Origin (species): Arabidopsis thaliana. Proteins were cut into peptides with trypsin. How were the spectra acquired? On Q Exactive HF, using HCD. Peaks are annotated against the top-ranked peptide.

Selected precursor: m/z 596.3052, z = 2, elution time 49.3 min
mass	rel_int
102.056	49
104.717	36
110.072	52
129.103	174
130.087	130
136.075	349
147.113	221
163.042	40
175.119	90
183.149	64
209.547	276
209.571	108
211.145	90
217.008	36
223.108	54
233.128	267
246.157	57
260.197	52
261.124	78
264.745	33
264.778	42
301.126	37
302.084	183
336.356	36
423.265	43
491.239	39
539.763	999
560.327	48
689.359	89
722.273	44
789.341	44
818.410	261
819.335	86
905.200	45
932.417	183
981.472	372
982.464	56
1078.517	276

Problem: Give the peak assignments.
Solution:
m/z 147.11: y1+
m/z 260.20: y2+
m/z 423.27: y3+
m/z 560.33: y4+
m/z 689.36: y5+
m/z 818.41: y6+
m/z 981.47: y7+
m/z 491.24: y7++
m/z 1078.52: y8+
m/z 539.76: y8++
m/z 211.15: b2+
m/z 932.42: b7+
m/z 129.10: y1-H2O+
m/z 130.09: y1-NH3+
m/z 183.15: a2+
m/z 233.13: int. PY-CO
m/z 261.12: int. PY
m/z 819.34: int. PYEEHY
m/z 102.06: E immonium
m/z 110.07: H immonium
m/z 136.08: Y immonium

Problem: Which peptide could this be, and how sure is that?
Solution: IPYEEHYLK (prob. 0.99)